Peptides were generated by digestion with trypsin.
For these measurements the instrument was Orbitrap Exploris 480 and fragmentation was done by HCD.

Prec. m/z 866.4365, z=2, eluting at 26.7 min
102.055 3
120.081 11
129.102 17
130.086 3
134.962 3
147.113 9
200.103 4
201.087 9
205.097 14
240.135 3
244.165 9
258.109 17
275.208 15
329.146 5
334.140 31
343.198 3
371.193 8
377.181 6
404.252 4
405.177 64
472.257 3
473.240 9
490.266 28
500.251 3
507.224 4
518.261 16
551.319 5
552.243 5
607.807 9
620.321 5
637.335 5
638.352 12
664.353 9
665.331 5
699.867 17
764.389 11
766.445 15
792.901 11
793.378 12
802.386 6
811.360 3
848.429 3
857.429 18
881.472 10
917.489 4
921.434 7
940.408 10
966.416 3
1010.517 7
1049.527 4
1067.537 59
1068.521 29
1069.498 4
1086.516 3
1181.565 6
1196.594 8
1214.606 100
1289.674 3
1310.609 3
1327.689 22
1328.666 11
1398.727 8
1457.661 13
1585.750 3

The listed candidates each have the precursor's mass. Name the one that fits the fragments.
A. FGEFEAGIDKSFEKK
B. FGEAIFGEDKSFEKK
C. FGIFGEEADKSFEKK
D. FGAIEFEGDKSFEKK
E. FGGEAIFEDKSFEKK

Pick B, FGEAIFGEDKSFEKK.

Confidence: high
Annotation: 147.113 y1, 275.208 y2, 404.252 y3, 551.319 y4, 638.352 y5, 766.445 y6, 881.472 y7, 1010.517 y8, 1067.537 y9, 1214.606 y10, 607.807 y10++, 1327.689 y11, 664.353 y11++, 1398.727 y12, 699.867 y12++, 764.389 y13++, 792.901 y14++, 205.097 b2, 334.140 b3, 405.177 b4, 518.261 b5, 665.331 b6, 966.416 b9, 1457.661 b13, 1585.750 b14, 793.378 b14++, 129.102 y1-H2O, 130.086 y1-NH3, 1049.527 y9-H2O, 1196.594 y10-H2O, 500.251 b5-H2O, 1310.609 b12-H2O, 377.181 a4, 490.266 a5, 637.335 a6, 857.429 p-H2O++, 201.087 int. EA, 258.109 int. GEA, 371.193 int. GEAI, 102.055 Imm-E, 120.081 Imm-F